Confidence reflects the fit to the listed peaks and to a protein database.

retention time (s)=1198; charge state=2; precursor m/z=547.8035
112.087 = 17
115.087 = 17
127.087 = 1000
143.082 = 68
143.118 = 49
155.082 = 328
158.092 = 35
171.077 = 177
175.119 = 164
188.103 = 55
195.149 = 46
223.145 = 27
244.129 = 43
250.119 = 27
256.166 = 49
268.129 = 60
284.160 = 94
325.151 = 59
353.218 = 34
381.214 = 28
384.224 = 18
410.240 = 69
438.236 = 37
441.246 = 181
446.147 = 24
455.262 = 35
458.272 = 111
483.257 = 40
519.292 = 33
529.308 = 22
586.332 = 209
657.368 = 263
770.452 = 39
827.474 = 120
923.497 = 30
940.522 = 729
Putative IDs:
1. GPP[+15.9949]GLAGAP[+15.9949]GLR 0.75
Neutral mass: 1093.592 Da
Assigned peaks:
175.119 → y1
458.272 → y4
529.308 → y5
586.332 → y6
657.368 → y7
770.452 → y8
827.474 → y9
940.522 → y10
519.292 → y11^2+
155.082 → b2
268.129 → b3
325.151 → b4
438.236 → b5
158.092 → y1-NH3
441.246 → y4-NH3
923.497 → y10-NH3
250.119 → b3-H2O
127.087 → a2
410.240 → a5
143.082 → int P[+15.9949]G-CO
171.077 → int P[+15.9949]G
284.160 → int P[+15.9949]GL
381.214 → int PP[+15.9949]GL
483.257 → int P[+15.9949]GLAGA
112.087 → imm. R-NH3

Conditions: Origin (species): Homo sapiens. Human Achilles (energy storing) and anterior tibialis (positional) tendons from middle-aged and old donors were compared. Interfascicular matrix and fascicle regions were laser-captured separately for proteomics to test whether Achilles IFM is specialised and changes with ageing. Recorded for this sample: material: Achilles tendon; extract: fascicle (laser capture). The sample was digested using trypsin. Measured on Q Exactive.